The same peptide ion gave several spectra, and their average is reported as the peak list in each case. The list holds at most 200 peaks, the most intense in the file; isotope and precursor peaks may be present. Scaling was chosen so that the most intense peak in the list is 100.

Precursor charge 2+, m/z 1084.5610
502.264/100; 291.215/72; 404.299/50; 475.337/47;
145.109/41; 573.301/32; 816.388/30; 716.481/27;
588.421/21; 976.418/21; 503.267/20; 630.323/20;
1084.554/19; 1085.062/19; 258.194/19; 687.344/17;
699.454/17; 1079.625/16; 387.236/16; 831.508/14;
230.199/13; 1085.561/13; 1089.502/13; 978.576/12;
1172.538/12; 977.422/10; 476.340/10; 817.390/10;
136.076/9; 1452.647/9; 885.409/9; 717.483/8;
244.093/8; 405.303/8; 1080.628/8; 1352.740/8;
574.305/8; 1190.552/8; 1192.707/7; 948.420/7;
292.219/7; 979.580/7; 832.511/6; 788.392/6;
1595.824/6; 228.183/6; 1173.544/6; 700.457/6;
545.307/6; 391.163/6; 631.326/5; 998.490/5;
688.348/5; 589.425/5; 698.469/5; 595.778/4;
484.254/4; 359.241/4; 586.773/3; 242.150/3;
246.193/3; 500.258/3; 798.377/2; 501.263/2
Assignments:
y1	291.215
y2	404.299
y3	475.337
y4	588.421
y5	716.481
y6	831.508
y7	978.576
y8	1079.625
y9	1192.707
y10	1352.740
y13	1595.824
b1	258.194
b2	387.236
b3	502.264
b4	573.301
b5	630.323
b6	687.344
b7	816.388
b8	976.418
b9	1089.502
b10	1190.552
b12	1452.647
y5-NH3	699.454
b3-H2O	484.254
b7-H2O	798.377
b10-H2O	1172.538
a1	230.199
a2	359.241
a4	545.307
a7	788.392
a8	948.420
precursor^2+	1084.554
QL internal	242.150
DQ internal	244.093
FDQ internal	391.163
cleaved tag	145.109
y1 13C	292.219
y2 13C	405.303
y3 13C	476.340
b3 13C	503.267
b4 13C	574.305
y4 13C	589.425
b5 13C	631.326
b6 13C	688.348
y5-NH3 13C	700.457
y5 13C	717.483
b7 13C	817.390
y6 13C	832.511
b8 13C	977.422
y7 13C	979.580
y8 13C	1080.628
precursor^2+ 13C	1085.062
precursor^2+ 13C2	1085.561
b10-H2O 13C	1173.544
Sequence: (+144.10)-IEDAGGEC(+57.02)LTFDQLALK(+144.10)
Probability: 99%
Chemical formula: C89[13C]6H154N22[15N]2O31S
Theoretical neutral mass: 2167.1075 Da
Backbone bonds with an ion: 16 of 16
Stretches of unproven order: none

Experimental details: Species: Plasmodium falciparum. Fragmentation mode: HCD.